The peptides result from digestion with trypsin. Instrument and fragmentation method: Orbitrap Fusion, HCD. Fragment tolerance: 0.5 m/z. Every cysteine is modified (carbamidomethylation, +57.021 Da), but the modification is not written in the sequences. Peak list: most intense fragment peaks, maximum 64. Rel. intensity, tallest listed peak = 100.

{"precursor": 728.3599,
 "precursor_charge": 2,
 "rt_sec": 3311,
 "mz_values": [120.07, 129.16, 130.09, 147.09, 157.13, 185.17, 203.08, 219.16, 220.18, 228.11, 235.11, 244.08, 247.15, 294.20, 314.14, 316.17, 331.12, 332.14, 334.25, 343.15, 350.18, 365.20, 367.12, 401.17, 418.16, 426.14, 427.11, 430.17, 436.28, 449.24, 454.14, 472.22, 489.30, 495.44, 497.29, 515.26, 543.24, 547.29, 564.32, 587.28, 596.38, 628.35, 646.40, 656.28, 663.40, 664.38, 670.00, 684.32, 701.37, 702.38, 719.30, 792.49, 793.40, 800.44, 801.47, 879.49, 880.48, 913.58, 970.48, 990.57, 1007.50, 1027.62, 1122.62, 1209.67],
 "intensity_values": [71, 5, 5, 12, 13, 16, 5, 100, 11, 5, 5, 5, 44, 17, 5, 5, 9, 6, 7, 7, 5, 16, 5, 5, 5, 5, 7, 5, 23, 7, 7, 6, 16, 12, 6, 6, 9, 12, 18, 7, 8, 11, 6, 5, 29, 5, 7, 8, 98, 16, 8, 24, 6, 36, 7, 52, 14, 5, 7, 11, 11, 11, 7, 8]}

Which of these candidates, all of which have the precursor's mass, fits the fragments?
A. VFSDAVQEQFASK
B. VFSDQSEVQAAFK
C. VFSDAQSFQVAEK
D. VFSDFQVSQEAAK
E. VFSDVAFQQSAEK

B: VFSDQSEVQAAFK.

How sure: almost certain
Peaks accounted for:
ion	m/z
a2	219.16
immonium F	120.07
y8	879.49
b2	247.15
y6	663.40
y7	792.49
y4	436.28
y5	564.32
y2	294.20
y3	365.20
y8 iso1	880.48
y5-NH3	547.29
y1	147.09
y9-H2O++	495.44
y9-NH3	990.57
y9	1007.50
y11-H2O++	596.38
y11	1209.67
y10	1122.62
b4	449.24
b3	334.25
b3-H2O	316.17
y1-H2O	129.16
y4-H2O	418.16